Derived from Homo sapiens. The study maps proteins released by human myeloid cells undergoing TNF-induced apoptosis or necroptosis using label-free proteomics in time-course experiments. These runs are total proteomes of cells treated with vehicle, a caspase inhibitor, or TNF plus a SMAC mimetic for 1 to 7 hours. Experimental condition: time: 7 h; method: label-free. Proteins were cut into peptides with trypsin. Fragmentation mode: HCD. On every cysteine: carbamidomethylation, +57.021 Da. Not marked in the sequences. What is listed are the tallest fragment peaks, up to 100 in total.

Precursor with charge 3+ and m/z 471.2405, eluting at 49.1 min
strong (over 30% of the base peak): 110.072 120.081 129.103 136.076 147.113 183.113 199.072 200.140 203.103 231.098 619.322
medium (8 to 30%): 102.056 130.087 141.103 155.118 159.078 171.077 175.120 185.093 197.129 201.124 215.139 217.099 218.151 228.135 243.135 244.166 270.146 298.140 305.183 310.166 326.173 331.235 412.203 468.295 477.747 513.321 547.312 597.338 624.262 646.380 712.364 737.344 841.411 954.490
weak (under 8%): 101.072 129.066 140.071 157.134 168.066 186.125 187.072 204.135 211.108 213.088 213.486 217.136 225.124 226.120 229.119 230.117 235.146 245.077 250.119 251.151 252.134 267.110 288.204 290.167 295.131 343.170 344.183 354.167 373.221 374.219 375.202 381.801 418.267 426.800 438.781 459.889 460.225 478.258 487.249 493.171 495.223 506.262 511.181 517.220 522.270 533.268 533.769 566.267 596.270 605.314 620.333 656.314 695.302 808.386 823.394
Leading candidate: NLTELEDEHLAK (99%)
Mods: none; Calculated mass: 1410.6991 Da; Share of listed intensity explained: 35%; Bonds covered: 9 of 11; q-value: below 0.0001; Taxon: Homo sapiens
Matched peaks: imm(E) = 102.056, imm(H) = 110.072, y1-H2O = 129.103, y1-NH3 = 130.087, y1 = 147.113, a2 = 200.140, y2-NH3 = 201.124, b2-NH3 = 211.108, y2 = 218.151, b2 = 228.135, y5-H2O(2+) = 290.167, int LTE-H2O = 326.173, y3 = 331.235, int LTE = 344.183, y7-H2O(2+) = 412.203, y4 = 468.295, y8(2+) = 477.747, int DEHL = 495.223, int EDEH = 511.181, y9-H2O(2+) = 533.268, y9-H2O(2+) iso1 = 533.769, y5 = 597.338, y6 = 712.364, y7-H2O = 823.394, y7 = 841.411, y8 = 954.490